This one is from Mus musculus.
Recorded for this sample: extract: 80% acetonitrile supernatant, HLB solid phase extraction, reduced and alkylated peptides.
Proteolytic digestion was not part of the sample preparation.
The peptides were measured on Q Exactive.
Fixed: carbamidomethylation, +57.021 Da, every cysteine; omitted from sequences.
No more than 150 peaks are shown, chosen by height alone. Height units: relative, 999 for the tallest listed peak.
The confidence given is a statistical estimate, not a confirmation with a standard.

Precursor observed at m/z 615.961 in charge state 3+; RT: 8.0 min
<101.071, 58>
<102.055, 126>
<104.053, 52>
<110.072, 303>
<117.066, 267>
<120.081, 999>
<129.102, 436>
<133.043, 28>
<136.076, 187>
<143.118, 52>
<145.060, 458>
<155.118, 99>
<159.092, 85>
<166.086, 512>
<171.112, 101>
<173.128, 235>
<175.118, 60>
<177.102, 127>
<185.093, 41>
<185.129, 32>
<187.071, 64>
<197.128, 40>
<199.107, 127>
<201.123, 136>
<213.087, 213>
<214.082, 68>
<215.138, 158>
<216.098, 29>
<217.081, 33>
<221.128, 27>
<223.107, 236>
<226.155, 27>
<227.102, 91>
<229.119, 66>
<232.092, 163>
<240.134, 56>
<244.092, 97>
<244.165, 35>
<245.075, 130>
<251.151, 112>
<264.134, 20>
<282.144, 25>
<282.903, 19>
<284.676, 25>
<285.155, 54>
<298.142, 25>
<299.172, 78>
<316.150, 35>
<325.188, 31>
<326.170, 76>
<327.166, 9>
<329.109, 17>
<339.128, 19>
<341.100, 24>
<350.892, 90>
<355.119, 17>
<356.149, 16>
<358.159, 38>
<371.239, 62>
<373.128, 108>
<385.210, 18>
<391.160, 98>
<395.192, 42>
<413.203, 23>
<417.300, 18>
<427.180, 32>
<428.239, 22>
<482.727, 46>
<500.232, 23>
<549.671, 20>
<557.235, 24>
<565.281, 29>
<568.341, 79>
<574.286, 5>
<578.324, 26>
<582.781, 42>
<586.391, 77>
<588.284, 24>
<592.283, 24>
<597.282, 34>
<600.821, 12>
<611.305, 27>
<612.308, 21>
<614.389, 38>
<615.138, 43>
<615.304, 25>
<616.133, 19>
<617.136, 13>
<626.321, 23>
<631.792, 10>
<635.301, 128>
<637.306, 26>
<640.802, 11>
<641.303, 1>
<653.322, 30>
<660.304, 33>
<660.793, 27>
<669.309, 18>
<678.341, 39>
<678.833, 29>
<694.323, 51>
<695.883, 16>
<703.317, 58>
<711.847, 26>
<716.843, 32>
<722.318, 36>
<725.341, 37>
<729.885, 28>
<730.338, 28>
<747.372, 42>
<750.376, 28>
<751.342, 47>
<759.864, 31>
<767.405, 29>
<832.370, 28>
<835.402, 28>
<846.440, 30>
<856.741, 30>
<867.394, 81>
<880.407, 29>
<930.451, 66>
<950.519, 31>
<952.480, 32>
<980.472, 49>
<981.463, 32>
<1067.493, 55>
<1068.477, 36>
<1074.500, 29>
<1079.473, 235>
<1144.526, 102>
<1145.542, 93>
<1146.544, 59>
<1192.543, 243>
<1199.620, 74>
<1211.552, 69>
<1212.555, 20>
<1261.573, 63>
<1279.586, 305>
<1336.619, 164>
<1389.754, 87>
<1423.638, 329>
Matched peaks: 166.086: y1 +F, 223.107: y2 +G, 635.301: y6, 1144.526: y10, 751.342: y13^2 +DEL, 145.060: b2 +SG, 232.092: b3 +S, 1074.500: b10, 1211.552: b11 +H, 1423.638: b13 +PD, 214.082: b3-H2O, 327.166: b4-H2O, 597.282: b11-H2O^2, 703.317: b13-H2O^2, 759.864: b14-H2O^2, 832.370: b16-NH3^2, 117.066: a2, 316.150: int SLD, 326.170: int PDL, 358.159: int LDE, 413.203: int PDLS, 102.055: immonium E, 110.072: immonium H, 120.081: immonium F, 1212.555: b11 M+1
Putative IDs:
1. SGSLDELSERHPDLSGF (99%)
Elemental formula: C78H120N22O30; Calculated monoisotopic mass: 1844.8541 Da; Matched intensity: 38%